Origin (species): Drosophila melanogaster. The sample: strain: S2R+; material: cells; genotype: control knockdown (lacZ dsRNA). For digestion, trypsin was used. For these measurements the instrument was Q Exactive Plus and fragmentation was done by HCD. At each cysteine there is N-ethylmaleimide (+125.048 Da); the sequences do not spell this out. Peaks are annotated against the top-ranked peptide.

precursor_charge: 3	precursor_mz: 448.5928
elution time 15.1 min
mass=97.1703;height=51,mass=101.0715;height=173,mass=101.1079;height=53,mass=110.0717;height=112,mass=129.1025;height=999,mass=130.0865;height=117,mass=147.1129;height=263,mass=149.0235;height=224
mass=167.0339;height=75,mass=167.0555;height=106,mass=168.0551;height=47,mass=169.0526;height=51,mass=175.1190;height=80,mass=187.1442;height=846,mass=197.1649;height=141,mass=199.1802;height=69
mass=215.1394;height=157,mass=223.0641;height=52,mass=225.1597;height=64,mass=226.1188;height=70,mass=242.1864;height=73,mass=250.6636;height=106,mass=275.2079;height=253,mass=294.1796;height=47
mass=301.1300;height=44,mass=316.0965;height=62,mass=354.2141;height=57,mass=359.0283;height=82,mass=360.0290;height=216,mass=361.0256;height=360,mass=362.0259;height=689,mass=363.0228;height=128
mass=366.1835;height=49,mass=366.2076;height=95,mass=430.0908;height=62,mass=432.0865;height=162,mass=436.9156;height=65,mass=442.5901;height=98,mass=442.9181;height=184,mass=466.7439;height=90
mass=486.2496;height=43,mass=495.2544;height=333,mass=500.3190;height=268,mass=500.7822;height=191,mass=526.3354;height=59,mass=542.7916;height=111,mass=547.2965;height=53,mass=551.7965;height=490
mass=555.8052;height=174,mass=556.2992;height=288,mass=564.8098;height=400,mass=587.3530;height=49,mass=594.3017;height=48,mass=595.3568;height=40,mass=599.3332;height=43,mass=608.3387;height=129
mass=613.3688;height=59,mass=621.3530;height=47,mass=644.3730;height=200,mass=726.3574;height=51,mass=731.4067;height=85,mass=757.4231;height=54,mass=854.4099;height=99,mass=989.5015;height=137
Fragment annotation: 101.0715: imm Q | 101.1079: a1 | 129.1025: y1-H2O | 130.0865: y1-NH3 | 147.1129: y1 | 225.1597: b2-NH3 | 242.1864: b2 | 250.6636: y4^2+ | 275.2079: y2 | 294.1796: y5^2+ | 354.2141: internal PQK | 366.2076: y7^2+ | 442.5901: p-H2O^3+ | 442.9181: p-NH3^3+ | 466.7439: y10^2+ | 486.2496: y11-H2O^2+ | 495.2544: y11^2+ | 500.3190: y4 | 526.3354: b6 | 542.7916: y12-H2O^2+ | 551.7965: y12^2+ | 587.3530: y5 | 595.3568: b7-H2O | 599.3332: b13^2+ | 608.3387: y13^2+ | 613.3688: b7 | 644.3730: y6 | 731.4067: y7 | 757.4231: b9 | 989.5015: y11
Potential peptides:
1. KILGGGSSGSPQKK - 99%
Modifications: none
Chemical formula: C57H102N18O19
Precursor mass error: -0.2 ppm
Explained intensity: 47%
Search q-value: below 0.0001
From protein: Very-long-chain (3R)-3-hydroxyacyl-CoA dehydratase (Hacd1, Q9VKD2)
Measured neutral mass: 1342.757 Da
Residues the ladder does not order: P11-Q12